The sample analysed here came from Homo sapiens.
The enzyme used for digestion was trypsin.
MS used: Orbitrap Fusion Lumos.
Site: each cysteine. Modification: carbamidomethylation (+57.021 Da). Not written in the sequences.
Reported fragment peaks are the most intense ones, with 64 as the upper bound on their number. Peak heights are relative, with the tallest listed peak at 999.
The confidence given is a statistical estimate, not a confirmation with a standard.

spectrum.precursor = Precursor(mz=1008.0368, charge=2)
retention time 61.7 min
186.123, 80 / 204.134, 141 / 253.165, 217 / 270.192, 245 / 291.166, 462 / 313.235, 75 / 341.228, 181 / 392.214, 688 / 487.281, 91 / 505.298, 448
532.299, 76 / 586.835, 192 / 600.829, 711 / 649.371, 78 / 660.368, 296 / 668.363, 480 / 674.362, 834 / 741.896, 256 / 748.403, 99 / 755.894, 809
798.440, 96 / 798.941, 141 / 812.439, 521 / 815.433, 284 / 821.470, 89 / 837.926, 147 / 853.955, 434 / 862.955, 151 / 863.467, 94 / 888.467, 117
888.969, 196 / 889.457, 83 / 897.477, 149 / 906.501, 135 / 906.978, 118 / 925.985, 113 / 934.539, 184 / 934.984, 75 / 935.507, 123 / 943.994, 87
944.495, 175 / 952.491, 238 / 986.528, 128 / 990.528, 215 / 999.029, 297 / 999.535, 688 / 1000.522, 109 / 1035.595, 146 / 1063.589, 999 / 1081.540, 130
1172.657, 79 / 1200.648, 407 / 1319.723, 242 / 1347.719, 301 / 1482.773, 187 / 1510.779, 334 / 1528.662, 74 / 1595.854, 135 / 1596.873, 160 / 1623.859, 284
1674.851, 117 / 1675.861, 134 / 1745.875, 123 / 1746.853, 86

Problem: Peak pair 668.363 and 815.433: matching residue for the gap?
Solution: The residue matching the gap of 147.070 is phenylalanine (F), residue mass 147.068.

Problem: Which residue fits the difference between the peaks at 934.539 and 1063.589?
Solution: The distance between the peaks is 129.050, which fits the residue mass of glutamate (E), 129.043.

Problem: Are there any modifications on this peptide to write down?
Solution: None to report.

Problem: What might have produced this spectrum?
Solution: LRAPPNATLEHFYLTSGK, 99%

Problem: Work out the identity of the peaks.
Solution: 186.123 (y2-H2O), 204.134 (y2), 253.165 (b2-NH3), 270.192 (b2), 291.166 (y3), 313.235 (a3), 341.228 (b3), 392.214 (y4), 487.281 (y5-H2O), 505.298 (y5), 532.299 (b10++), 600.829 (b11++), 649.371 (b6), 668.363 (y6), 674.362 (b12++), 755.894 (b13++), 812.439 (b14++), 815.433 (y7), 821.470 (b8), 837.926 (y15++), 853.955 (b15-H2O++), 862.955 (b15++), 897.477 (b16-H2O++), 925.985 (b17-H2O++), 934.539 (b9), 934.984 (b17++), 952.491 (y8), 999.029 (p-H2O++), 999.535 (p-NH3++), 1035.595 (a10), 1063.589 (b10), 1081.540 (y9), 1172.657 (a11), 1200.648 (b11), 1319.723 (a12), 1347.719 (b12), 1510.779 (b13), 1623.859 (b14), 1674.851 (y15), 1675.861 (y15 iso1), 1745.875 (y16)

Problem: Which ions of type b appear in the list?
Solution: b2, b3, b6, b8, b9, b10, b11, b12, b13, b14, b15 and b17.

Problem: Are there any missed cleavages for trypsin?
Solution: 1 (after R2).